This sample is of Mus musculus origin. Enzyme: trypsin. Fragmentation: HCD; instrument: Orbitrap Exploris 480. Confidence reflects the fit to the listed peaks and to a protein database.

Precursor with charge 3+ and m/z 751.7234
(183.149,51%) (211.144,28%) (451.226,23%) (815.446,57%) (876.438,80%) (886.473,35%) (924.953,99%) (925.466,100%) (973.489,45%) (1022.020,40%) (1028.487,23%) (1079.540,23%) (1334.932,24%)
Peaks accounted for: 815.446 (y7), 886.473 (y8), 876.438 (y16^2+), 924.953 (y17^2+), 973.489 (y18^2+), 1022.020 (y19^2+), 211.144 (b2), 183.149 (a2)
Top hit: LPPPPPPGHYGAWAAQELQAR - probable
Molecular formula: C105H153N29O27
Calculated mass: 2252.1491 Da
Precursor error: -0.3 ppm
Bond coverage: 6 of 20
Organism: Mus musculus
Measured neutral mass: 2252.148 Da
Termini: one end was not made by the enzyme
Residues the ladder does not order: L1-P2, P6-W13, A15-R21